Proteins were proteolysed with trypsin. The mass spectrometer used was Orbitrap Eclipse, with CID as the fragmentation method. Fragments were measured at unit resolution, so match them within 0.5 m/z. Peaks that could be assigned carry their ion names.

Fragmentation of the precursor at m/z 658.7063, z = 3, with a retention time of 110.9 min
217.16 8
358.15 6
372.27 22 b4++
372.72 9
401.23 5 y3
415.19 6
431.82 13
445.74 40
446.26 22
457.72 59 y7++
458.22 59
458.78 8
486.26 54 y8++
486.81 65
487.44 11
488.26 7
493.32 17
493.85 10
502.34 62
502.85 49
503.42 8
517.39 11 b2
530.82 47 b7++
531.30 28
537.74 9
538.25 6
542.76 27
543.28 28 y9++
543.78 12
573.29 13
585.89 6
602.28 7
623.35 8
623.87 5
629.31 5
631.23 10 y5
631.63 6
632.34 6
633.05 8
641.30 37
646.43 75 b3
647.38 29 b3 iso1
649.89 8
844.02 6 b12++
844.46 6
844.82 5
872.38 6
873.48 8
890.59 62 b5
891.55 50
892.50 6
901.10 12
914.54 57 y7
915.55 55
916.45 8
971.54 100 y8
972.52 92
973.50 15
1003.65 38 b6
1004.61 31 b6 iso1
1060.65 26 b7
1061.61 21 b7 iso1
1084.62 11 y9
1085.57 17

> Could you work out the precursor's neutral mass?
First m/z − 1.00728, then × 3: 1973.097 Da.

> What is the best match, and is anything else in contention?
1. (tmtpro)-LVEPFLGPWDDLLR	firm, 99%